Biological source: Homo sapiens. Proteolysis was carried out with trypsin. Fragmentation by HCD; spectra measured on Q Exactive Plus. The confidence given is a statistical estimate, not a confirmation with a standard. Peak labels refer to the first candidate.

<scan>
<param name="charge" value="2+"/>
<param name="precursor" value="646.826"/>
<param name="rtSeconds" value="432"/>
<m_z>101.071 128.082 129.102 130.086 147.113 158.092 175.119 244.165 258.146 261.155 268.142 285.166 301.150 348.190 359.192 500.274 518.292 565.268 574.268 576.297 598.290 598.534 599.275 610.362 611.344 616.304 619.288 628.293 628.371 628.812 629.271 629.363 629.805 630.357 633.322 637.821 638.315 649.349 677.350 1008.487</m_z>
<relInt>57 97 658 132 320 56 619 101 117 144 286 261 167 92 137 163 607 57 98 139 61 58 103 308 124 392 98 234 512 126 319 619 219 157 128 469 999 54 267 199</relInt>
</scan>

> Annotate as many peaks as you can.
y1 +K at 147.11, y2 +N at 261.16, y3 +S at 348.19, y6 +PGN at 616.30, y10 at 1008.49, b2 +QR at 285.17, b5 +PGH at 576.30, b6 +T at 677.35, y1-18 at 129.10, y1-17 at 130.09, y6-18 at 598.29, y6-17 at 599.28, b2-17 at 268.14, b11-17^2+ at 565.27, a1 at 101.07, a6 at 649.35, prec-18^2+ at 637.82, prec-17^2+ at 638.32

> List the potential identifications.
- QRPGHTPGNSNK | 0.99

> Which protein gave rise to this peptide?
Semaphorin-3A (SEMA3A, Q14563), residues 735 to 746.

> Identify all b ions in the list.
b2, b5 and b6.